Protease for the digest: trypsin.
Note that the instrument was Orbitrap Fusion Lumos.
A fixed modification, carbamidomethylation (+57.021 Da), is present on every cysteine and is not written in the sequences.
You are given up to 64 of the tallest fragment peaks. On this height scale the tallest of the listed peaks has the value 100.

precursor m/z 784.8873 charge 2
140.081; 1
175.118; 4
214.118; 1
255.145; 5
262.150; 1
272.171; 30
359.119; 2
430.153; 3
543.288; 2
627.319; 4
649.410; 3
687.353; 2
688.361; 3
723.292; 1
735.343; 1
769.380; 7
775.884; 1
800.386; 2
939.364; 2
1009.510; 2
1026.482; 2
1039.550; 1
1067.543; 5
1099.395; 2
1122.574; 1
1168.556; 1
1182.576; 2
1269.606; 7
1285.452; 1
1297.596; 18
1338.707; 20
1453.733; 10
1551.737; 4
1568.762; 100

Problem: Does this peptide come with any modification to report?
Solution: No, there is none to report.

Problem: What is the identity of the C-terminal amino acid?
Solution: Arginine, symbol R.

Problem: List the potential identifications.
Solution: DDQALTRPEAAEPR
How sure: 0.99

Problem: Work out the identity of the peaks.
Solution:
m/z 175.118: y1
m/z 255.145: y2-NH3
m/z 272.171: y2
m/z 359.119: b3
m/z 430.153: b4
m/z 543.288: y5
m/z 769.380: y7
m/z 775.884: p-H2O^2+
m/z 800.386: b7
m/z 1009.510: y9-NH3
m/z 1026.482: b9
m/z 1168.556: b11
m/z 1269.606: a12
m/z 1297.596: b12
m/z 1338.707: y12
m/z 1453.733: y13
m/z 1568.762: p